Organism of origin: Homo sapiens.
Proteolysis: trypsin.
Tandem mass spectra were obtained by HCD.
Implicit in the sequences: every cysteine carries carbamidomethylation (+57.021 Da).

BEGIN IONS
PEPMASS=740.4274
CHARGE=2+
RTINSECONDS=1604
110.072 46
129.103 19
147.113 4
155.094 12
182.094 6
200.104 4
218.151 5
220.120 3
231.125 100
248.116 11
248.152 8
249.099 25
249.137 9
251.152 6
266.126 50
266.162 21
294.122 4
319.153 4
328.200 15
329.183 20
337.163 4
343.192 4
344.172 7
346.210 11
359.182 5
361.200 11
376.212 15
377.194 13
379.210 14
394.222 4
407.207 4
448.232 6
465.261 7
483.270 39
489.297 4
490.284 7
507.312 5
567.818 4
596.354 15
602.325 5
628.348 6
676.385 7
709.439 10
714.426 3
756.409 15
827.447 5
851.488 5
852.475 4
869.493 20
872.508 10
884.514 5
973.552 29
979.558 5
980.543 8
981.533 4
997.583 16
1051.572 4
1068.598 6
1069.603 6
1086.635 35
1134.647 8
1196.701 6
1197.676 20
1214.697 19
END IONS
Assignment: KHQITYLIHQAK 99%
Monoisotopic mass: 1478.8358 Da | Precursor error: +3.0 ppm | Backbone bonds with an ion: 11 of 11 | Protein: Proline-rich protein PRCC (PRCC, Q92733) | Observed mass: 1478.840 Da | Order taken from the database: none
Peak identities: 147.113 [y1+ +K], 218.151 [y2+ +A], 346.210 [y3+ +Q], 483.270 [y4+ +H], 596.354 [y5+ +I], 709.439 [y6+ +L], 872.508 [y7+ +Y], 973.552 [y8+ +T], 1086.635 [y9+ +I], 1214.697 [y10+ +Q], 676.385 [y11++ +H], 266.162 [b2+ +KH], 394.222 [b3+ +Q], 507.312 [b4+ +I], 997.583 [b8+], 1134.647 [b9+ +H], 129.103 [y1-H2O+], 328.200 [y3-H2O+], 329.183 [y3-NH3+], 465.261 [y4-H2O+], 1069.603 [y9-NH3+], 1197.676 [y10-NH3+], 248.152 [b2-H2O+], 249.137 [b2-NH3+], 376.212 [b3-H2O+], 377.194 [b3-NH3+], 489.297 [b4-H2O+], 490.284 [b4-NH3+], 200.104 [internal-QA], 251.152 [internal-IH], 266.126 [internal-HQ], 337.163 [internal-HQA], 379.210 [internal-HQI], 110.072 [imm. H]